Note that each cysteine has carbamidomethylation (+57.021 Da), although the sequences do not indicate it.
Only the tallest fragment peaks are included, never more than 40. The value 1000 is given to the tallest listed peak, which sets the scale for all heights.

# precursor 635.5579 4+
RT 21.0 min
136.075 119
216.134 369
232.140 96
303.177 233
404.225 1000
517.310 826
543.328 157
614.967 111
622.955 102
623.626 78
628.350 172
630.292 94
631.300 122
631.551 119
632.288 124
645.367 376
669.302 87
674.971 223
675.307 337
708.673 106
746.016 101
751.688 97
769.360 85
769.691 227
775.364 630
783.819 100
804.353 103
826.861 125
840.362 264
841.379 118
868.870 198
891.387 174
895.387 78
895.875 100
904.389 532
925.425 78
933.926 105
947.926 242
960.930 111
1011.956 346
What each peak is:
y2 +GR 232.140
y3 +A 303.177
y4 +T 404.225
y5 +I 517.310
y6 +Q 645.367
y18+++ 708.673
y19+++ +E 751.688
y20+++ +A 775.364
b2 +SK 216.134
b15++ 891.387
b16++ +L 947.926
b16+++ 632.288
b17++ +Q 1011.956
b17+++ 674.971
y6-NH3 628.350
p-NH3++++ 631.300
imm Y 136.075
p-NH3++++ isotope 631.551
b17+++ isotope 675.307
Candidates, best first:
1. SKAEAESLYQSKYEELQITAGR + a calcium ion in place of two protons (+37.947 Da) (site open), 0.40
2. anything else, 0.60
Observed mass: 2538.202 Da

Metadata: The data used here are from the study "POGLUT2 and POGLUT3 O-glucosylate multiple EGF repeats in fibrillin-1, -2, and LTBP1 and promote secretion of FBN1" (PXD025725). Species: Homo sapiens. Sample details: strain: HEK293T; material: recombinant protein purified from conditioned medium; genotype: wild type; protein: FBN2 N-terminal fragment. The proteins underwent trypsin digestion. Instrument: Q Exactive; fragmentation: HCD.